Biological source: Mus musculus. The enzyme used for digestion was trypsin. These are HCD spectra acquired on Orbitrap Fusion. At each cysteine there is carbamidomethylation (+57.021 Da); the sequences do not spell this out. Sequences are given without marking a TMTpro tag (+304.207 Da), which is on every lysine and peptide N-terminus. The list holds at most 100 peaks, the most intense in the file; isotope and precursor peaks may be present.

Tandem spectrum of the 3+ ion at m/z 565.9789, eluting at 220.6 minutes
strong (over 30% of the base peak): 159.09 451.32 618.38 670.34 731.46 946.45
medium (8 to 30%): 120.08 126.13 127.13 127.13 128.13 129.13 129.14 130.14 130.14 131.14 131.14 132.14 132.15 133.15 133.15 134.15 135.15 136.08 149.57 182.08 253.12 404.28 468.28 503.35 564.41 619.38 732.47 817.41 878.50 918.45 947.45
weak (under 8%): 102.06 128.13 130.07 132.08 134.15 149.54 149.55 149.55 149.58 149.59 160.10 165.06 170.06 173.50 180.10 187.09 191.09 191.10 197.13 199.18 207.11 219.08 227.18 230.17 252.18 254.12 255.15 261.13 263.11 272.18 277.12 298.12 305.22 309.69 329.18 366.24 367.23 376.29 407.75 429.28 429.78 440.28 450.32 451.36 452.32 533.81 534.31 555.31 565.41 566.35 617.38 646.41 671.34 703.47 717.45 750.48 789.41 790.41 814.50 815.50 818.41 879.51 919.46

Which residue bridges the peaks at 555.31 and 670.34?
The interval measures 115.03 and matches aspartate (D), residue mass 115.03.

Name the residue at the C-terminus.
Lysine (K)

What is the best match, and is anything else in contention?
YSDFEWLK, 95%

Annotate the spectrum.
- immonium E, 102.06
- immonium F, 120.08
- tag reporter, 126.13
- tag reporter, 127.13
- tag reporter, 127.13
- tag reporter, 128.13
- tag reporter, 128.13
- tag reporter, 129.13
- tag reporter, 129.14
- tag reporter, 130.14
- tag reporter, 130.14
- tag reporter, 131.14
- tag reporter, 131.14
- tag reporter, 132.14
- tag reporter, 132.15
- tag reporter, 133.15
- tag reporter, 133.15
- tag reporter, 134.15
- tag reporter, 134.15
- tag reporter, 135.15
- immonium Y, 136.08
- immonium W, 159.09
- immonium W isotope, 160.10
- intact tag, 305.22
- y3-NH3++, 367.23
- a1, 440.28
- y1, 451.32
- y1 isotope, 452.32
- b1, 468.28
- b2, 555.31
- b3, 670.34
- b3 isotope, 671.34
- y3, 750.48
- a4, 789.41
- a4 isotope, 790.41
- b4, 817.41
- b4 isotope, 818.41
- a5, 918.45
- a5 isotope, 919.46
- b5, 946.45
- b5 isotope, 947.45